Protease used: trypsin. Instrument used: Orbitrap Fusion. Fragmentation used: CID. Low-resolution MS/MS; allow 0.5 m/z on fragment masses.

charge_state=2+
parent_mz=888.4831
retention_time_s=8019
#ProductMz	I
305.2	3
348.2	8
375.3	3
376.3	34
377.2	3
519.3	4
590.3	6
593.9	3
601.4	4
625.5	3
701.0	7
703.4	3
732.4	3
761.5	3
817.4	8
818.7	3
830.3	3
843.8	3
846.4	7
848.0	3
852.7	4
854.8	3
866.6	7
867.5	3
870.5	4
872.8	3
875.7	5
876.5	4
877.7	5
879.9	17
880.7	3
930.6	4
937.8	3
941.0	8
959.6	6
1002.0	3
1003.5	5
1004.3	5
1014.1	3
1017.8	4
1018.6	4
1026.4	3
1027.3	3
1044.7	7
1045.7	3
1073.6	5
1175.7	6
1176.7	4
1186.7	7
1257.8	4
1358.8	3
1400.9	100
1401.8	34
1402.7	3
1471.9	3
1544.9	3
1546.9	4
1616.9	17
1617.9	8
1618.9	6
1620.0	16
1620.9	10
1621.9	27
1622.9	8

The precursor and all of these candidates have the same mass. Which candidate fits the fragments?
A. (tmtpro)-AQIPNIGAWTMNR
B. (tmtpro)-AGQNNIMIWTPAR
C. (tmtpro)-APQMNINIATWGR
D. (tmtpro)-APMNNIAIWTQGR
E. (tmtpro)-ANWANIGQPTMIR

Result: C, (tmtpro)-APQMNINIATWGR. Ion matches (b and y): 3 for A, 3 for B, 19 for C, 4 for D and 3 for E.

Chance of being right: 0.99
Fragment annotation: y4 at 519.3, y5 +A at 590.3, y6 +I at 703.4, y7 +N at 817.4, y8 +I at 930.6, y9 +N at 1044.7, y10 +M at 1175.7, y12 +PQ at 1400.9, y12++ at 701.0, b1 +(tmtpro)-A at 376.3, b3 +PQ at 601.4, b4 +M at 732.4, b5 +N at 846.4, b6 +I at 959.6, b7 +N at 1073.6, b8 +I at 1186.7, b9 +A at 1257.8, b10 +T at 1358.8, b11 +W at 1544.9, a1 at 348.2, precursor-H2O++ at 879.9, b1 isotope at 377.2, y9 isotope at 1045.7, y10 isotope at 1176.7, y12 isotope at 1401.8